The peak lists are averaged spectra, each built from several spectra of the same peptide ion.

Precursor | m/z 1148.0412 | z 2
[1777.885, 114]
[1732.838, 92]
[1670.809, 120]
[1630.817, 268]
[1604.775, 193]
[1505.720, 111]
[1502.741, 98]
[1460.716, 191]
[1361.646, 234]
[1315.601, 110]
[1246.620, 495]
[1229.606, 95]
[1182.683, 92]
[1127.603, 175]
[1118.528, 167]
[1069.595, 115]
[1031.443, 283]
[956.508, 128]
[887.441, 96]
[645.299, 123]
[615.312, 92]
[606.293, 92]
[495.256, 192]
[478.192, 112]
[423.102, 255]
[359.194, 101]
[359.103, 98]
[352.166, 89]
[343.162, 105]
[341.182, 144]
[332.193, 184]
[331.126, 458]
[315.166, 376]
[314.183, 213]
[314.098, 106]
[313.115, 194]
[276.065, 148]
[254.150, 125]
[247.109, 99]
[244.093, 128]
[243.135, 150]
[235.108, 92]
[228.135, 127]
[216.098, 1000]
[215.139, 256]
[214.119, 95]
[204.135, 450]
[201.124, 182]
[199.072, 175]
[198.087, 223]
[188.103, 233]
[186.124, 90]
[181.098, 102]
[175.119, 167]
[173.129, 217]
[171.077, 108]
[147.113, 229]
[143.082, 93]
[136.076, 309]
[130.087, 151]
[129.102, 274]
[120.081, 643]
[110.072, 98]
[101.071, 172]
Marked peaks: y1 (147.11); y2 (204.14); y3 (332.19); y4 (495.26); y15 (1670.81); b2 (216.10); b3 (331.13); b4 (478.19); y1-H2O (129.10); y1-NH3 (130.09); y2-H2O (186.12); y3-H2O (314.18); y3-NH3 (315.17); y5-NH3 (606.29); b2-H2O (198.09); b2-NH3 (199.07); b3-H2O (313.12); b3-NH3 (314.10); a2 (188.10); LN internal (228.14); M[Oxidation]V internal (247.11); FFG internal (352.17); imm Q (101.07); imm F (120.08); imm Y (136.08)
Peptide candidates:
1. NTDFFGM[Oxidation]VEGLNFALQYQGK (0.90)
Modifications: oxidation on M7 | Intensity explained: 52% | Bond coverage: 8 of 19 | Order not fixed by the main ion series: N1-T2, G6-Q16

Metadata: The sample analysed here came from Escherichia coli. Note that fragmentation was by HCD.